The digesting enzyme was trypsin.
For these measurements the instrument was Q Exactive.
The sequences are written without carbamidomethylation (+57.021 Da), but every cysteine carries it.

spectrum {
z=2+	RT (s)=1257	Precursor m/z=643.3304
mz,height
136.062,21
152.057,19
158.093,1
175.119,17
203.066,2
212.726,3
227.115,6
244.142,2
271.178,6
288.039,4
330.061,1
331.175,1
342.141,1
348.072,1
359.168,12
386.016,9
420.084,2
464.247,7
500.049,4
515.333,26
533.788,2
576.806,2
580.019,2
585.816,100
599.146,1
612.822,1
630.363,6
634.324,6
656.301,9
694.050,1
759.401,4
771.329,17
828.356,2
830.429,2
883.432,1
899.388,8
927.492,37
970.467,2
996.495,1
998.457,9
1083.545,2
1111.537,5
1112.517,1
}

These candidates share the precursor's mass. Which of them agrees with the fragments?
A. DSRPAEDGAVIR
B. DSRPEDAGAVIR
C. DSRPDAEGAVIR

Answer: A

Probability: 99%
Ions assigned: 175.119 y1 | 515.333 y5 | 630.363 y6 | 759.401 y7 | 927.492 y9 | 464.247 y9 2+ | 585.816 y11 2+ | 203.066 b2 | 359.168 b3 | 656.301 b6 | 771.329 b7 | 828.356 b8 | 899.388 b9 | 998.457 b10 | 1111.537 b11 | 158.093 y1-NH3 | 271.178 y2-NH3 | 533.788 y10-NH3 2+ | 576.806 y11-H2O 2+ | 342.141 b3-NH3 | 331.175 a3 | 970.467 a10 | 1083.545 a11 | 634.324 parent-H2O 2+ | 244.142 internal SR